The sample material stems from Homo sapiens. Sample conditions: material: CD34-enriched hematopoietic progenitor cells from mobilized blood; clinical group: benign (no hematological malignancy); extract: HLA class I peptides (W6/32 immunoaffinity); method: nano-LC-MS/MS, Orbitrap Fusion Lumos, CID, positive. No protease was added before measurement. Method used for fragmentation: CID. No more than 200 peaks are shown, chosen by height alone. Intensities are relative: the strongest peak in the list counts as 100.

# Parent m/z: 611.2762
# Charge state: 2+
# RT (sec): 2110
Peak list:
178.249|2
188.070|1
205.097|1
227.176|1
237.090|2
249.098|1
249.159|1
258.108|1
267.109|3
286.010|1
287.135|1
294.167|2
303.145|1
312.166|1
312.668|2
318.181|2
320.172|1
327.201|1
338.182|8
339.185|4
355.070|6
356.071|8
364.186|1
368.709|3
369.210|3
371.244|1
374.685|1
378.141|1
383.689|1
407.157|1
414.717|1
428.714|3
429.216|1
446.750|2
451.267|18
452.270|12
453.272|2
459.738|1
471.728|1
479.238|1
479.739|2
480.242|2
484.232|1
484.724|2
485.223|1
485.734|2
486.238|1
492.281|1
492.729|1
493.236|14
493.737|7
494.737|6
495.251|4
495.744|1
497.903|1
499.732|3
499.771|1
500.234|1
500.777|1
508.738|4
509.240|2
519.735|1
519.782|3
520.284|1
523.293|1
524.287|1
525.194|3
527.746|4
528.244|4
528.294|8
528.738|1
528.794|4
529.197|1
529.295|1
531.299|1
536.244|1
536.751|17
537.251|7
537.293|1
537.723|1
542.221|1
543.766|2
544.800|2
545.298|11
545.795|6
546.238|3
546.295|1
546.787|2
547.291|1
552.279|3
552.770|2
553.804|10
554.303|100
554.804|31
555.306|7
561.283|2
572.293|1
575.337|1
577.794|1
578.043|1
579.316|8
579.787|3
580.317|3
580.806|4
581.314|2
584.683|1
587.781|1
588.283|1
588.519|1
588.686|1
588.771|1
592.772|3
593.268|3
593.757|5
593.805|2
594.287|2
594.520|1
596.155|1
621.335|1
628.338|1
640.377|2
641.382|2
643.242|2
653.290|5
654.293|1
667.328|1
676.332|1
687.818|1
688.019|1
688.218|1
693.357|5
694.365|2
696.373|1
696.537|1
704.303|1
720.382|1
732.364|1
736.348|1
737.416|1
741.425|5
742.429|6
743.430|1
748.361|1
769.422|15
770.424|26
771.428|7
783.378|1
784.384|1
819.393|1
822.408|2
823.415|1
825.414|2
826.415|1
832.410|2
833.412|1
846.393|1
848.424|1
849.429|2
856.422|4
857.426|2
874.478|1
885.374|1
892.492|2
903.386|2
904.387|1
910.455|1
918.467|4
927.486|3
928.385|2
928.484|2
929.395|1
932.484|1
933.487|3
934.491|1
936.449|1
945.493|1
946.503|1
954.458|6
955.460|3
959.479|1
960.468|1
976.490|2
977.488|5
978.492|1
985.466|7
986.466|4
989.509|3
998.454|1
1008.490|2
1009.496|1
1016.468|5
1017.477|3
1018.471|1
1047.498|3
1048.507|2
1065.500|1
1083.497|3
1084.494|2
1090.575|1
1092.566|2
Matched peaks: 237.090: y2, 294.167: b2, 428.714: b6 2+, 429.216: b6 2+ 13C, 480.242: b3, 484.232: b7-H2O 2+, 484.724: b7-NH3 2+, 485.223: b7-NH3 2+ 13C, 493.236: b7 2+, 493.737: b7 2+ 13C, 527.746: b8-H2O 2+, 528.244: b8-H2O 2+ 13C, 529.197: y4, 536.751: b8 2+, 537.251: b8 2+ 13C, 579.316: b4, 580.317: b4 13C, 643.242: y5, 676.332: b5-NH3, 693.357: b5, 694.365: b5 13C, 856.422: b6, 857.426: b6 13C, 928.385: y7, 929.395: y7 13C, 985.466: b7, 986.466: b7 13C
Likeliest peptide: HRWVNYESM - secure, 99%
Modifications: none | Elemental formula: C54H76N16O15S | Calculated monoisotopic mass: 1220.5397 Da | Precursor mass error: -1.5 ppm | Intensity explained: 17% | Cleavages seen: 7 of 8 | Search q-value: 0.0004 | Protein: Cytochrome b5 reductase 4 (CYB5R4, Q7L1T6) | Residues: 112-120 | Protein's organism: Homo sapiens | Observed mass: 1220.538 Da | Residues whose order the peaks leave open: H1-R2
Probable co-eluting peptide: ILQEREYRL, charge 2, m/z 610.34; its peaks: 227.176: b2, 451.267: y3, 640.377: b5, 769.422: b6, 932.484: b7